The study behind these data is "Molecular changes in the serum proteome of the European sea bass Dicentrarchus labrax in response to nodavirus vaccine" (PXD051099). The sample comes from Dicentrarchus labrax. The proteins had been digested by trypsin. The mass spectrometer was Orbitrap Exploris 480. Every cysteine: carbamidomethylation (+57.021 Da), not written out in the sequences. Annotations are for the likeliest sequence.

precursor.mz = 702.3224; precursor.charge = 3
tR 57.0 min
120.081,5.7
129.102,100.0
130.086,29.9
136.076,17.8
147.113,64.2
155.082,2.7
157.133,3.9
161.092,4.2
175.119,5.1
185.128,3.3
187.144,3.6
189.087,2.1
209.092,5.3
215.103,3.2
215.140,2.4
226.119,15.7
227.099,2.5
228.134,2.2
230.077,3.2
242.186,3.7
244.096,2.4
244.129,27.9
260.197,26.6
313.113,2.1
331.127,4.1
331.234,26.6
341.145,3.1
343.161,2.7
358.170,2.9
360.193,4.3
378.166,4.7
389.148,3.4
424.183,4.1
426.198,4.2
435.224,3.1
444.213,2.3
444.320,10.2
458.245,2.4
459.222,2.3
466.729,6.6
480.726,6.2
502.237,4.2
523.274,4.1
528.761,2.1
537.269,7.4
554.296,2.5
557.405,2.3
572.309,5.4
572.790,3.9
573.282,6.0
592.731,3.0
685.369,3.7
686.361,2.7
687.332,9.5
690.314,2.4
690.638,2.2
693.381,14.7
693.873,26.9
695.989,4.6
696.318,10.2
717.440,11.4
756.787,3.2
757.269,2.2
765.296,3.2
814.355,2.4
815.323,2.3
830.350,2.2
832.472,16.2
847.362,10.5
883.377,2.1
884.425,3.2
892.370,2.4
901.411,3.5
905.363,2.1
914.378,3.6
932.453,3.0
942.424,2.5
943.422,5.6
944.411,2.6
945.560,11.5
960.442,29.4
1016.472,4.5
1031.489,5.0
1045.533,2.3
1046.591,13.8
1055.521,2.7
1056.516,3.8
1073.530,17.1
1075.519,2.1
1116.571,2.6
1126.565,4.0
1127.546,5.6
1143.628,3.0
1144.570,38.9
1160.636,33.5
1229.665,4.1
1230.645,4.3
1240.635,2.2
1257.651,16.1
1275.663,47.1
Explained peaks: no assignments
Proposed peptide: not identified